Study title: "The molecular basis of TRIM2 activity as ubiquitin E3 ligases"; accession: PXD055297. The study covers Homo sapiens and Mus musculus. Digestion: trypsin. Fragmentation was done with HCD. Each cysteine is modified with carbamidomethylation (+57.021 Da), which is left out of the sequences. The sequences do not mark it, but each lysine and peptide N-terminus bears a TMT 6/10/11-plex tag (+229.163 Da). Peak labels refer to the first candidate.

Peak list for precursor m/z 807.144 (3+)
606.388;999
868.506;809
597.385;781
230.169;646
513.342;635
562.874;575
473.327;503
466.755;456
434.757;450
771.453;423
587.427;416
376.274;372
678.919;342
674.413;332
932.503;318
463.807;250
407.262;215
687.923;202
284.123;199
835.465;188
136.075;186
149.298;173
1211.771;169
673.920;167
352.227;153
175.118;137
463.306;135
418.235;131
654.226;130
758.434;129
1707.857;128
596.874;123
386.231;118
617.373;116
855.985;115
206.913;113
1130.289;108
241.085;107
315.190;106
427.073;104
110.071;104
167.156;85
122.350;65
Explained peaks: y_1 = 376.274, y_2 = 463.306, y_6²⁺ = 418.235, y_7 = 932.503, y_7²⁺ = 466.755, b_1 = 587.427, b_3²⁺ = 407.262, b_4²⁺ = 463.807, b_5²⁺ = 513.342, b_6²⁺ = 562.874, b_7 = 1211.771, b_7²⁺ = 606.388, b_8²⁺ = 687.923, y_6-CH4SO = 771.453, y_6-CH4SO²⁺ = 386.231, y_7-CH4SO = 868.506, y_7-CH4SO²⁺ = 434.757, b_7-H2O²⁺ = 597.385, b_8-H2O²⁺ = 678.919, Imm-Y = 136.075, intact tag = 230.169
Plausible peptides:
1) KPELVVSYLPPGM[Oxidation]ASK [confident, 99%]
Molecular formula: C103[13C]12H190N21[15N]3O29S | Bonds covered: 11 of 15 | Precursor neutral mass: 2418.410 Da | Order taken from the database: P2-E3, P11-A14